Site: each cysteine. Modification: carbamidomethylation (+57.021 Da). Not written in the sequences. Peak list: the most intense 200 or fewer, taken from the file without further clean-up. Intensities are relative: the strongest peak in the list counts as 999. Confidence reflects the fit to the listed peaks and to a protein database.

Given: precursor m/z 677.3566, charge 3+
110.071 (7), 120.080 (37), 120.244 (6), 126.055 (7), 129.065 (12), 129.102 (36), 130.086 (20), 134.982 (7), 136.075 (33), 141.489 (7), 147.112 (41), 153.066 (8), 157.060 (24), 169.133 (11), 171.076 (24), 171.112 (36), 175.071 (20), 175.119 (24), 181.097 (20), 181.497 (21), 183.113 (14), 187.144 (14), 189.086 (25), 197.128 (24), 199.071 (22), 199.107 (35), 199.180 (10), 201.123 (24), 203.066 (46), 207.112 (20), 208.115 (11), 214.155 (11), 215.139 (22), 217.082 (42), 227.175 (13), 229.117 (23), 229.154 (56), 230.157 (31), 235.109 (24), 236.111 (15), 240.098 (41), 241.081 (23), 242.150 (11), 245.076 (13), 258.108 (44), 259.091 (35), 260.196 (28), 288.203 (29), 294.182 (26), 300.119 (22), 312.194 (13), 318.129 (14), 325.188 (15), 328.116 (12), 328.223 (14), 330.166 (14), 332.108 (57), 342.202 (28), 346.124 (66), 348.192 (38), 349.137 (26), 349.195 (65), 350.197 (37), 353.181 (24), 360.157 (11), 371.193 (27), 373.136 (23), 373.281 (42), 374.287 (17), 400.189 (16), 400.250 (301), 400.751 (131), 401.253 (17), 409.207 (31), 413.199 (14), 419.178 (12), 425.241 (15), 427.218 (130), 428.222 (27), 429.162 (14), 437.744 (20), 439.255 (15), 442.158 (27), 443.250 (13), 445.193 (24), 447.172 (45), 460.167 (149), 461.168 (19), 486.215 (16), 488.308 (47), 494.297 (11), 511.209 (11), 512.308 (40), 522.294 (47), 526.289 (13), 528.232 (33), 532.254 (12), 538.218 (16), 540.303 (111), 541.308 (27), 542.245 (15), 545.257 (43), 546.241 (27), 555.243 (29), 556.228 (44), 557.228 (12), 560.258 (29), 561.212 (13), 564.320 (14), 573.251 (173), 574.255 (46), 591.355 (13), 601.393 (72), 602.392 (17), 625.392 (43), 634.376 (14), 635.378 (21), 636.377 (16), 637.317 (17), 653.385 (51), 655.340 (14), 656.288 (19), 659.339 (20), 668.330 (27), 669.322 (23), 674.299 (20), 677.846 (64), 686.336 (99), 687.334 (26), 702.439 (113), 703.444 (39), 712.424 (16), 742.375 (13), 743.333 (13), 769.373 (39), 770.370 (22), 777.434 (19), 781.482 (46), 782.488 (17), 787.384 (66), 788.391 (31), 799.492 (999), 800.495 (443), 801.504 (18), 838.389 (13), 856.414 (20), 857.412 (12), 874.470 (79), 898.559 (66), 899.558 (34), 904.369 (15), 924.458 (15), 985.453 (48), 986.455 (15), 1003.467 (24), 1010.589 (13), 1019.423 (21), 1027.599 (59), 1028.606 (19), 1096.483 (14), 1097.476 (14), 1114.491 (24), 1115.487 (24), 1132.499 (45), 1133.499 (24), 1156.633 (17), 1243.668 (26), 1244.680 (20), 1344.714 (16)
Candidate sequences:
- SDEQILTSEEVPTIDLLK: 0.99
PTMs: none
Molecular formula: C88H148N20O34
Precursor error: +0.6 ppm
Explained intensity: 77%
Organism: Pisum sativum
Neutral mass: 2029.048 Da
Peak assignments: 129.102 y1-H2O, 130.086 y1-NH3, 147.112 y1, 169.133 int(VP-CO), 171.076 int(TS-H2O), 171.112 int(PT-CO), 175.071 a2, 181.097 int(PT-H2O), 187.144 y3^2, 189.086 int(TS), 197.128 int(VP), 199.071 int(SE-H2O), 199.107 int(PT), 199.180 int(IL-CO), 201.123 int(EV-CO), 203.066 b2, 214.155 int(QI-CO), 215.139 int(LT), 217.082 int(SE), 227.175 int(IL), 229.117 int(EV), 240.098 int(EQ-H2O), 241.081 int(EE-H2O), 242.150 int(QI), 245.076 int(DE), 258.108 int(EQ), 259.091 int(EE), 260.196 y2, 294.182 int(PTI-H2O), 300.119 int(TSE-H2O), 312.194 int(PTI), 318.129 int(TSE), 328.116 int(SEE-H2O), 328.223 int(ILT), 330.166 int(TID), 332.108 b3, 342.202 int(IDL), 346.124 int(SEE), 353.181 int(EQI-H2O), 371.193 int(EQI), 373.136 int(DEQ), 373.281 y3, 374.287 y3 13C, 400.250 y7^2, 400.751 y7^2 13C, 401.253 y7^2 13C2, 427.218 int(EVPT), 428.222 int(EVPT) 13C, 442.158 b4-H2O, 443.250 int(TIDL), 445.193 int(SEEV), 447.172 int(TSEE), 460.167 b4, 461.168 b4 13C, 486.215 int(DEQI), 488.308 y4, 540.303 int(PTIDL), 541.308 int(PTIDL) 13C, 545.257 a5, 555.243 b5-H2O, 556.228 b5-NH3, 557.228 b5-NH3 13C, 573.251 b5, 574.255 b5 13C, 601.393 y5, 602.392 y5 13C, 653.385 int(PTIDLL), 668.330 b6-H2O, 686.336 b6, 687.334 b6 13C, 702.439 y6, 703.444 y6 13C, 769.373 b7-H2O, 770.370 b7-H2O 13C, 777.434 y14-NH3^2, 781.482 y7-H2O, 782.488 y7-H2O 13C, 787.384 b7, 788.391 b7 13C, 799.492 y7, 800.495 y7 13C, 801.504 y7 13C2, 898.559 y8, 899.558 y8 13C, 985.453 b9-H2O, 986.455 b9-H2O 13C, 1003.467 b9, 1027.599 y9, 1028.606 y9 13C, 1114.491 b10-H2O, 1115.487 b10-H2O 13C, 1132.499 b10, 1133.499 b10 13C, 1156.633 y10, 1243.668 y11, 1244.680 y11 13C, 1344.714 y12

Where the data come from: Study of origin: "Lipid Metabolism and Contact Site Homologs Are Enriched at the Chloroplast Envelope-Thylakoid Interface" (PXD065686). Taxon: Lathyrus oleraceus. Sample details: material: chloroplast membrane fraction; extract: sucrose gradient membrane fraction, in-gel tryptic digest. The protease used was trypsin. Instrument: Orbitrap Eclipse.